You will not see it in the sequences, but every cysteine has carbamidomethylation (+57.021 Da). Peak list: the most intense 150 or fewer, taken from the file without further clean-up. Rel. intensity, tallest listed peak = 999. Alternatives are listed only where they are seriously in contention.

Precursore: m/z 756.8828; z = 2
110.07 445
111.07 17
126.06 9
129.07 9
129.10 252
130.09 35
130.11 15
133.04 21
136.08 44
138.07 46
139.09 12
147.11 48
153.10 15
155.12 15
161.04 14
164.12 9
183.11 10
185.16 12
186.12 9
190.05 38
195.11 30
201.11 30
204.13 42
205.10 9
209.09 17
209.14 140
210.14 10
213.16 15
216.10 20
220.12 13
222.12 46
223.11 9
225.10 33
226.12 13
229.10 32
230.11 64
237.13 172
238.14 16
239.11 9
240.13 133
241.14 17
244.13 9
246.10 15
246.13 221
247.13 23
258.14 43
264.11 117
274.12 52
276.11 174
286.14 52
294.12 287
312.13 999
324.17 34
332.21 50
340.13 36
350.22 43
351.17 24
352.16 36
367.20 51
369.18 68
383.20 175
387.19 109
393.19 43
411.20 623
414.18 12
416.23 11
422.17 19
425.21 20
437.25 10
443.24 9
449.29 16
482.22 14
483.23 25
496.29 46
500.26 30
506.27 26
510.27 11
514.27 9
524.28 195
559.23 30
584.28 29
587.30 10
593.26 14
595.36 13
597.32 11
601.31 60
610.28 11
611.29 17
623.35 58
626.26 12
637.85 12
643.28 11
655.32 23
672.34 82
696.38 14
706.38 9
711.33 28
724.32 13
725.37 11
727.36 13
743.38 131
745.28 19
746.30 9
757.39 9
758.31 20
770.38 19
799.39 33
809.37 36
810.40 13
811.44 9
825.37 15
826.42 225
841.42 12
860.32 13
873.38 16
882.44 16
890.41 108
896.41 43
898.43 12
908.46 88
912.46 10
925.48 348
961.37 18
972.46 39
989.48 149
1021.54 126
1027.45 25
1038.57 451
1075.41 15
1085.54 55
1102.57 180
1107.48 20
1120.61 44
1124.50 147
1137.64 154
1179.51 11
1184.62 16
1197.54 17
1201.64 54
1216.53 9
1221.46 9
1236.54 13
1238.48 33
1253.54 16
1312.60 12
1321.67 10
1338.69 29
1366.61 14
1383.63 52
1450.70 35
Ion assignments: 110.07 is H immonium, 111.07 is H immonium iso1, 185.16 is VI-CO internal, 209.14 is HV-CO internal, 210.14 is HV-CO internal iso1, 213.16 is VI internal, 216.10 is TN internal, 225.10 is SH internal, 226.12 is AAT-H2O internal, 230.11 is y2, 237.13 is HV internal, 238.14 is HV internal iso1, 244.13 is AAT internal, 294.12 is b3-H2O, 312.13 is b3, 324.17 is SHV internal, 350.22 is HVI internal, 383.20 is a4, 393.19 is b4-H2O, 411.20 is b4, 437.25 is SHVI internal, 443.24 is ATNR internal, 449.29 is HVIV internal, 483.23 is y4-NH3, 496.29 is a5, 500.26 is y4, 506.27 is b5-H2O, 524.28 is b5, 584.28 is y5-NH3, 595.36 is a6, 601.31 is y5, 623.35 is b6, 655.32 is y6-NH3, 672.34 is y6, 706.38 is b7-CH4SO, 725.37 is y7-H2O, 743.38 is y7, 770.38 is b7, 826.42 is y8-CH4SO, 841.42 is b8, 890.41 is y8, 912.46 is b9, 925.48 is y9-CH4SO, 972.46 is y9-NH3, 989.48 is y9, 1038.57 is y10-CH4SO, 1085.54 is y10-NH3, 1102.57 is y10, 1137.64 is y11-CH4SO, 1184.62 is y11-NH3, 1201.64 is y11, 1321.67 is y12-NH3, 1338.69 is y12
Sequence: SSHVIVM[Oxidation]AATNRPN
ID confidence: confident
PTMs: oxidation on M7; Elemental formula: C62H105N21O21S; Calculated monoisotopic mass: 1511.7515 Da; Error: -0.3 ppm; Share of listed intensity explained: 64%

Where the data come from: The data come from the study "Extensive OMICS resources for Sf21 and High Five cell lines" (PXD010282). Species listed for the study: Spodoptera frugiperda and Trichoplusia ni. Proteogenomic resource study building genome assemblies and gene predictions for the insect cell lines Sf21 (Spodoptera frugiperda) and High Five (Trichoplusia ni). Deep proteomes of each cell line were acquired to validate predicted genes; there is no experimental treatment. Conditions of this sample: strain: Sf21; material: cells; extract: tryptic peptides, high pH reversed-phase prefractionated; method: MaxQuant Andromeda peak list, HCD FTMS. Proteins were digested with trypsin. Charge deconvolution was applied to those fragments whose charge was readable.